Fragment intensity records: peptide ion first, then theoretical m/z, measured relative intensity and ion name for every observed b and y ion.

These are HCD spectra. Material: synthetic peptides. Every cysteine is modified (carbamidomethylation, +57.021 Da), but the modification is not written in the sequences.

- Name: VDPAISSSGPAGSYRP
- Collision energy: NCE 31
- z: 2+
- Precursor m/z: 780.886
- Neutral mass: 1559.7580
215.103	0.04 = b(2)
272.172	0.05 = y(2)
312.155	0.10 = b(3)
383.193	0.28 = b(4)
496.277	0.12 = b(5)
522.267	0.03 = y(4)
579.289	0.06 = y(5)
583.309	0.04 = b(6)
650.326	0.03 = y(6)
673.839	0.42 = y(14) 2+
747.378	0.22 = y(7)
804.400	0.25 = y(8)
891.432	0.23 = y(9)
978.464	0.28 = y(10)
1065.496	1.00 = y(11)
1178.580	0.26 = y(12)
1249.617	0.07 = y(13)
1346.670	0.07 = y(14)
//

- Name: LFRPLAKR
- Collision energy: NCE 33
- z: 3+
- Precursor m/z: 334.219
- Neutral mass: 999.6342
175.119	0.54 = y(1)
209.134	0.02 = b(3) 2+
292.698	0.09 = y(5) 2+
303.214	0.06 = y(2)
370.748	0.15 = y(6) 2+
374.251	0.13 = y(3)
417.261	0.04 = b(3)
444.282	1.00 = y(7) 2+
487.335	0.07 = y(4)
514.314	0.03 = b(4)
584.388	0.55 = y(5)
//

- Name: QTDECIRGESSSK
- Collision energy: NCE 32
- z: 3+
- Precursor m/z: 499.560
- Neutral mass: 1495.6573
147.113	0.34 = y(1)
230.114	0.05 = b(2)
234.145	0.22 = y(2)
321.177	0.08 = y(3)
375.691	0.40 = y(7) 2+
408.209	0.19 = y(4)
432.233	0.36 = y(8) 2+
512.248	0.82 = y(9) 2+
537.251	0.03 = y(5)
576.769	0.58 = y(10) 2+
594.273	0.23 = y(6)
632.267	0.02 = b(11) 2+
634.283	1.00 = y(11) 2+
675.783	0.16 = b(12) 2+
684.807	0.27 = y(12) 2+
750.374	0.03 = y(7)
863.458	0.02 = y(8)
1023.489	0.01 = y(9)
//

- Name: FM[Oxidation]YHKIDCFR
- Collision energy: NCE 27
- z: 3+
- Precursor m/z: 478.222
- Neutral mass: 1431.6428
175.119	0.03 = y(1)
295.111	0.13 = b(2)
322.187	0.04 = y(2)
355.668	0.01 = y(5) 2+
362.168	0.09 = b(5) 2+
418.710	0.06 = b(6) 2+
419.716	0.20 = y(6) 2+
458.174	0.03 = b(3)
476.223	0.07 = b(7) 2+
482.218	0.25 = y(3)
488.245	0.50 = y(7) 2+
569.777	1.00 = y(8) 2+
595.233	0.03 = b(4)
597.245	0.42 = y(4)
643.294	0.60 = y(9) 2+
710.329	0.36 = y(5)
723.328	0.04 = b(5)
838.424	0.30 = y(6)
975.483	0.02 = y(7)
//

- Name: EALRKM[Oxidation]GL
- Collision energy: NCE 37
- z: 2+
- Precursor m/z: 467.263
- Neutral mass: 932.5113
132.102	0.72 = y(1)
189.123	0.83 = y(2)
201.087	0.50 = b(2)
299.687	0.02 = b(5) 2+
310.681	0.04 = y(5) 2+
314.171	0.02 = b(3)
336.159	0.13 = y(3)
367.223	0.11 = y(6) 2+
373.205	0.06 = b(6) 2+
401.716	0.37 = b(7) 2+
402.742	0.30 = y(7) 2+
464.254	0.11 = y(4)
470.272	0.31 = b(4)
598.367	1.00 = b(5)
620.355	0.39 = y(5)
733.439	0.39 = y(6)
745.403	0.07 = b(6)
802.424	0.13 = b(7)
804.476	0.24 = y(7)
//

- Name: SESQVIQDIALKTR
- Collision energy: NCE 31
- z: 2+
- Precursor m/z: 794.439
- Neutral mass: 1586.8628
175.119	0.07 = y(1)
217.082	0.34 = b(2)
276.167	0.14 = y(2)
304.114	0.09 = b(3)
404.262	0.18 = y(3)
432.173	0.27 = b(4)
472.780	0.02 = y(8) 2+
517.346	0.12 = y(4)
529.322	0.07 = y(9) 2+
531.241	0.35 = b(5)
578.856	0.09 = y(10) 2+
588.383	0.23 = y(5)
642.885	0.07 = y(11) 2+
644.325	0.07 = b(6)
686.401	0.31 = y(12) 2+
701.467	0.27 = y(6)
750.923	0.02 = y(13) 2+
772.384	0.02 = b(7)
816.494	0.34 = y(7)
887.411	0.03 = b(8)
944.552	0.76 = y(8)
1000.495	0.02 = b(9)
1057.636	1.00 = y(9)
1071.532	0.02 = b(10)
1156.705	0.35 = y(10)
1284.763	0.04 = y(11)
1371.795	0.07 = y(12)
//

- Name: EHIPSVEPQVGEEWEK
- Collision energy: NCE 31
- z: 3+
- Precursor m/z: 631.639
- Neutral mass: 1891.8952
147.113	0.09 = y(1)
267.109	0.46 = b(2)
276.155	0.06 = y(2)
380.193	0.95 = b(3)
462.235	0.15 = y(3)
502.738	0.03 = y(8) 2+
509.254	0.03 = b(9) 2+
551.264	0.89 = y(9) 2+
564.278	0.12 = b(5)
591.277	0.12 = y(4)
663.346	0.27 = b(6)
720.320	0.07 = y(5)
777.341	1.00 = y(6)
792.389	0.64 = b(7)
876.410	0.70 = y(7)
1004.468	0.12 = y(8)
1017.500	0.14 = b(9)
1101.521	0.34 = y(9)
//

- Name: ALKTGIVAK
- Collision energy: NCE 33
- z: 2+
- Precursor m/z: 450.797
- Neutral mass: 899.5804
147.113	0.30 = y(1)
185.128	0.13 = b(2)
218.150	0.37 = y(2)
244.166	0.01 = y(5) 2+
313.223	0.04 = b(3)
317.218	0.18 = y(3)
358.737	0.35 = y(7) 2+
414.271	0.11 = b(4)
415.279	0.13 = y(8) 2+
430.302	0.03 = y(4)
471.293	0.04 = b(5)
487.324	0.26 = y(5)
584.377	0.14 = b(6)
588.372	1.00 = y(6)
683.445	0.09 = b(7)
716.466	0.85 = y(7)
754.482	0.02 = b(8)
829.551	0.05 = y(8)
//

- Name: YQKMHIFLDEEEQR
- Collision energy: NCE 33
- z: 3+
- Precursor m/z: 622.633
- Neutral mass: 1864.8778
175.119	0.17 = y(1)
292.129	0.33 = b(2)
303.178	0.41 = y(2)
344.665	0.15 = b(5) 2+
401.207	0.23 = b(6) 2+
420.224	0.03 = b(3)
432.220	0.23 = y(3)
474.742	0.14 = b(7) 2+
531.284	0.05 = b(8) 2+
533.246	0.08 = y(8) 2+
551.265	0.06 = b(4)
561.263	0.33 = y(4)
588.797	0.06 = b(9) 2+
658.318	0.21 = y(10) 2+
688.324	0.36 = b(5)
690.305	0.58 = y(5)
723.838	0.06 = y(11) 2+
787.885	0.33 = y(12) 2+
801.408	0.15 = b(6)
805.332	1.00 = y(6)
851.914	0.05 = y(13) 2+
918.416	0.73 = y(7)
948.476	0.05 = b(7)
1065.485	0.79 = y(8)
1178.569	0.18 = y(9)
1315.628	0.06 = y(10)
1446.668	0.03 = y(11)
//

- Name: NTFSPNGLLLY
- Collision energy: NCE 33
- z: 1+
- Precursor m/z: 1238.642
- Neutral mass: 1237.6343
216.098	0.75 = b(2)
295.165	0.16 = y(2)
363.166	0.38 = b(3)
450.198	0.56 = b(4)
718.315	0.22 = b(7)
789.451	1.00 = y(7)
831.400	0.33 = b(8)
876.483	0.13 = y(8)
944.484	0.21 = b(9)
1057.568	0.12 = b(10)
//

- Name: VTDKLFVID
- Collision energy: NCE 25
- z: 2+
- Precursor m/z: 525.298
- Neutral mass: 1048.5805
134.045	0.11 = y(1)
201.123	0.08 = b(2)
247.129	0.29 = y(2)
346.197	0.01 = y(3)
402.237	0.09 = b(7) 2+
444.245	0.02 = b(4)
458.779	0.03 = b(8) 2+
557.329	0.04 = b(5)
704.398	0.17 = b(6)
734.445	0.01 = y(6)
803.466	1.00 = b(7)
849.472	0.16 = y(7)
916.550	0.10 = b(8)
950.519	0.11 = y(8)
//